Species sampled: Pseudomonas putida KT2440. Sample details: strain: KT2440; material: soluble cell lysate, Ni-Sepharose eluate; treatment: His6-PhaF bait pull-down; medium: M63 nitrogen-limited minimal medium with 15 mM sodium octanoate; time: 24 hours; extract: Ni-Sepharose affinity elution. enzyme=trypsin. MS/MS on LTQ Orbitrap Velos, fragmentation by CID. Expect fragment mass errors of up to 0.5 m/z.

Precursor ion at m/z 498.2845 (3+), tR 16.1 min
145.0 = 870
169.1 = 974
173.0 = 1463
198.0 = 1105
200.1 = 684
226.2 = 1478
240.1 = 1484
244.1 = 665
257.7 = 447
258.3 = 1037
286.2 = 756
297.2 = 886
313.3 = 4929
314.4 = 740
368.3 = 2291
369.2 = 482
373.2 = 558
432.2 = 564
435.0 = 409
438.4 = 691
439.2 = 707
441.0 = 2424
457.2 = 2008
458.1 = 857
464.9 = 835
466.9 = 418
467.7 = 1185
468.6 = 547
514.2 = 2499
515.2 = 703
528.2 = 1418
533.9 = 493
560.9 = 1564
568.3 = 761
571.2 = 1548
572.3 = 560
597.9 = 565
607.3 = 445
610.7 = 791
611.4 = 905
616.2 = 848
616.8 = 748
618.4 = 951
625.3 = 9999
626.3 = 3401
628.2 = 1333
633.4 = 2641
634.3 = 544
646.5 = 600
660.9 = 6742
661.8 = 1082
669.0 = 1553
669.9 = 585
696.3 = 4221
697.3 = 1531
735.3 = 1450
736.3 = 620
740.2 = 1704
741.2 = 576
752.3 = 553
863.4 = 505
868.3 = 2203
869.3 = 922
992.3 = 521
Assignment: TAAEKPAAKPAAKPAA, very high, 99%
Modified residues: none | Formula: C66H113N19O20 | Theoretical neutral mass: 1491.8409 Da | Mass error: -6.2 ppm | Cleavage: one end was not made by the enzyme
Assignments:
m/z 457.2: y5
m/z 528.2: y6
m/z 313.3: y7²⁺
m/z 992.3: y11
m/z 560.9: y12²⁺
m/z 660.9: y14²⁺
m/z 441.0: y14³⁺
m/z 696.3: y15²⁺
m/z 173.0: b2
m/z 244.1: b3
m/z 373.2: b4
m/z 740.2: b8
m/z 868.3: b9
m/z 618.4: b13²⁺
m/z 240.1: y3-H2O
m/z 607.3: y7-H2O
m/z 145.0: a2
m/z 625.3: y7 or y13²⁺
m/z 458.1: y5 13C
m/z 741.2: b8 13C
m/z 869.3: b9 13C